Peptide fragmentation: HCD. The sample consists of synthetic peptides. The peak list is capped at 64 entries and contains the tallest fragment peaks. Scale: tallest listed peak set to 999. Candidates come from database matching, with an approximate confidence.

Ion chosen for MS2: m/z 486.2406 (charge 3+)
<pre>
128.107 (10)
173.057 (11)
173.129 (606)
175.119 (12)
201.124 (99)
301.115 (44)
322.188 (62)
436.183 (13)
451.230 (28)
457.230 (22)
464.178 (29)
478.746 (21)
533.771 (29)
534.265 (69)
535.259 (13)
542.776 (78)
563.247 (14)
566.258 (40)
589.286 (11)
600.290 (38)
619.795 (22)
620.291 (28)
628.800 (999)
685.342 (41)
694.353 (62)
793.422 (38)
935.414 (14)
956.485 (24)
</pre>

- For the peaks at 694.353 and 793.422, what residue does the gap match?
  They sit 99.069 apart, and that matches valine (V) (residue mass 99.068).

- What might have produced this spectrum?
    SLGDQYVKDEFR: 99%

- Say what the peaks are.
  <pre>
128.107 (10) [unassigned]
173.057 (11) [int GD]
173.129 (606) [a2]
175.119 (12) [y1]
201.124 (99) [b2]
301.115 (44) [int GDQ]
322.188 (62) [y2]
436.183 (13) [unassigned]
451.230 (28) [y3]
457.230 (22) [y11+++]
464.178 (29) [int GDQY]
478.746 (21) [y7++]
533.771 (29) [y8-H2O++]
534.265 (69) [y8-NH3++]
535.259 (13) [unassigned]
542.776 (78) [y8++]
563.247 (14) [unassigned]
566.258 (40) [y4]
589.286 (11) [unassigned]
600.290 (38) [y9++]
619.795 (22) [y10-H2O++]
620.291 (28) [y10-NH3++]
628.800 (999) [y10++]
685.342 (41) [y11++]
694.353 (62) [y5]
793.422 (38) [y6]
935.414 (14) [unassigned]
956.485 (24) [y7]
</pre>